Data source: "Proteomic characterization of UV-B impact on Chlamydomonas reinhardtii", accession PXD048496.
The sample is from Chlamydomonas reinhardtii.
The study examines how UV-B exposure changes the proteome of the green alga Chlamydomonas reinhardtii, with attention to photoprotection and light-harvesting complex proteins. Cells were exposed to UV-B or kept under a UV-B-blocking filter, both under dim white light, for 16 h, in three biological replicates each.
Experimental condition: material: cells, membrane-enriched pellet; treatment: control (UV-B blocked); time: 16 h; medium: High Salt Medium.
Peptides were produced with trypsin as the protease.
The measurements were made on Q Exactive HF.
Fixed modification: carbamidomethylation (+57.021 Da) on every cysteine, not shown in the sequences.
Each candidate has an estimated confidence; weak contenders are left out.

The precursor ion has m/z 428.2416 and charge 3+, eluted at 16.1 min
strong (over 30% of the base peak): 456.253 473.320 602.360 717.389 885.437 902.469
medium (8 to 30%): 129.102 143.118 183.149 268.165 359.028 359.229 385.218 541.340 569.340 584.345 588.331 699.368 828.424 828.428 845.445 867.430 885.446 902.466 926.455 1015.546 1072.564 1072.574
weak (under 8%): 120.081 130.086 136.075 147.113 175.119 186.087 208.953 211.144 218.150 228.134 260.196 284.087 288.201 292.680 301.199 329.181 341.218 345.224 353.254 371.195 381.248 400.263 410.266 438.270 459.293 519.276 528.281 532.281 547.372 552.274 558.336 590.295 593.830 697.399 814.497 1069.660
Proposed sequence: PLGLGQDEGRLK [99%]
Monoisotopic mass: 1281.7041 Da
Precursor mass error: -0.9 ppm
Matched intensity: 58%
Bond coverage: 9 of 11
Measured neutral mass: 1281.703 Da
Peptide ends: one end was not made by the enzyme
Order not fixed by the main ion series: P1-L2, G9-R10
Marked peaks: 147.11 (y1), 260.20 (y2), 473.32 (y4), 602.36 (y5), 717.39 (y6), 845.45 (y7), 902.47 (y8), 1015.55 (y9), 1072.57 (y10), 211.14 (b2), 268.17 (b3), 381.25 (b4), 438.27 (b5), 129.10 (y1-H2O), 130.09 (y1-NH3), 584.35 (y5-H2O), 292.68 (y5-H2O 2+), 828.42 (y7-NH3), 885.45 (y8-NH3), 528.28 (y10-NH3 2+), 183.15 (a2), 353.25 (a4), 186.09 (internal-GQ), 228.13 (internal-GLG), 341.22 (internal-LGLG), 456.25 (internal-EGRL)